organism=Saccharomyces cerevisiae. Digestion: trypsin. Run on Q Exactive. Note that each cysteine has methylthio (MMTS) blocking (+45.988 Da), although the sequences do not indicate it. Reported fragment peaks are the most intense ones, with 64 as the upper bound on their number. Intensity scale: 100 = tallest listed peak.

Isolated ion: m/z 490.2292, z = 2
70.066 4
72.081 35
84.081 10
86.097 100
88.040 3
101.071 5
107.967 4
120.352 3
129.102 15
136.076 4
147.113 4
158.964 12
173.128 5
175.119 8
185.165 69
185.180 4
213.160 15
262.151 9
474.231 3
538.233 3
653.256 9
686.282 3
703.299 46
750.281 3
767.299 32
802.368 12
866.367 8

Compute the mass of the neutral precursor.
The calculation (m/z − 1.00728) × 2 returns 978.444 Da.

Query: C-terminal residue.
Arginine [R].

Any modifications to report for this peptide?
Yes. Modification entry: oxidation on M5.

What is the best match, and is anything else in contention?
IVNDM(ox)ESR
Confidence in the match: 99%

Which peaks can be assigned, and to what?
Imm-V 72.08, Imm-L/I 86.10, Imm-D 88.04, y1 175.12, a2 185.17, b2 213.16, y2 262.15, y4-CH4SO 474.23, y4 538.23, y5 653.26, y6-CH4SO 703.30, y6 767.30, y7-CH4SO 802.37, y7 866.37